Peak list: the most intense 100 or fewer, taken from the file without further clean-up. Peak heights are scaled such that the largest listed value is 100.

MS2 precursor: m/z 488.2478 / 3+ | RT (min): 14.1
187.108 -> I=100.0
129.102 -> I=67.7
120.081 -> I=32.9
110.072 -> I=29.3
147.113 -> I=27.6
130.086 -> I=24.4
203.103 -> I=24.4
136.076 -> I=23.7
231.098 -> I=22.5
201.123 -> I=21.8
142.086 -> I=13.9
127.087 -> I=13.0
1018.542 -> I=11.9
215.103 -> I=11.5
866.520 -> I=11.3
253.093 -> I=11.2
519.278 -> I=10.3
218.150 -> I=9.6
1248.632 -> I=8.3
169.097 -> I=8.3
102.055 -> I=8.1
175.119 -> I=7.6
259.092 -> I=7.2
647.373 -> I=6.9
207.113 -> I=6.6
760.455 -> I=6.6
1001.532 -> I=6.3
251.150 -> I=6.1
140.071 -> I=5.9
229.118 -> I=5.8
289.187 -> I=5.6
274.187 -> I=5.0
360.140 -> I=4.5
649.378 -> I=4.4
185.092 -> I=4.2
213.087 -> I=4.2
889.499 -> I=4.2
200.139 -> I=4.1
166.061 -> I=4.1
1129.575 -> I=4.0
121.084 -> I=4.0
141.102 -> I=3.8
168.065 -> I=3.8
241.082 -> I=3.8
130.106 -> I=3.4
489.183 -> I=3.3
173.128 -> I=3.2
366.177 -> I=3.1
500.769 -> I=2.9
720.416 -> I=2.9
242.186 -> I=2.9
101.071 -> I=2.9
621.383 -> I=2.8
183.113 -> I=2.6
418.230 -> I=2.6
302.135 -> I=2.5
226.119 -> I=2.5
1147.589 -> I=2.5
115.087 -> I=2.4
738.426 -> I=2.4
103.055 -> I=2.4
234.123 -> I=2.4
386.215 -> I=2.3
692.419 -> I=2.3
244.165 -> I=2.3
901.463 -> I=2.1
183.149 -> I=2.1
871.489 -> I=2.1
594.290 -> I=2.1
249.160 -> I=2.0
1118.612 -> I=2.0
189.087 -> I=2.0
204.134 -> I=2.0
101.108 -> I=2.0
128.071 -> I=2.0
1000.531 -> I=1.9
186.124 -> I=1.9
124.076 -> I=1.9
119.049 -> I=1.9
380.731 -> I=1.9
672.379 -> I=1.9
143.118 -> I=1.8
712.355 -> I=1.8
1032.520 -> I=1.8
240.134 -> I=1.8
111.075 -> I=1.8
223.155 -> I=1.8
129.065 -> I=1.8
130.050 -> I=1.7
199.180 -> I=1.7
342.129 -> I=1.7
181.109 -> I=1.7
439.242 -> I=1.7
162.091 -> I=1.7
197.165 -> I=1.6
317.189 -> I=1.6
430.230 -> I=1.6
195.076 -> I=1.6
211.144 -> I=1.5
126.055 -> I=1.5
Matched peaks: y1 +K (147.113); y2 +A (218.150); y3 +A (289.187); y4 +E (418.230); y5 +T (519.278); y6 +K (647.373); y7 +L (760.455); y7 2+ (380.731); y8 +E (889.499); y9 +E (1018.542); y10 +E (1147.589); y11 +T (1248.632); b2 +DV (215.103); y1-H2O (129.102); y1-NH3 (130.086); y2-H2O (200.139); y2-NH3 (201.123); y8-H2O (871.489); y9-H2O (1000.531); y9-H2O 2+ (500.769); y10-H2O (1129.575); a2 (187.108); int(TEA) (302.135); int(TEE-H2O) (342.129); int(TEE) (360.140); int(KTEA) (430.230); int(TEEE) (489.183); immonium K (101.108); immonium E (102.055); y1-H2O iso1 (130.106)
Sequence: DVTEEELKTEAAK - 0.99
Monoisotopic mass: 1461.7199 Da
Bond coverage: 11 of 12
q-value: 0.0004
Source protein: RNA-binding protein, putative (PF3D7_0823200, Q8IB66)
Protein positions: 17-29

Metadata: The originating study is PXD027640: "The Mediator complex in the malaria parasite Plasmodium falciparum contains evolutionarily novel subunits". Sample species: Plasmodium falciparum 3D7. Sample conditions: strain: 3D7; genotype: PfMed31 HA-tagged; treatment: bait: PfMed31-HA. Digestion enzyme: trypsin. Measurements were performed with Q Exactive as the instrument.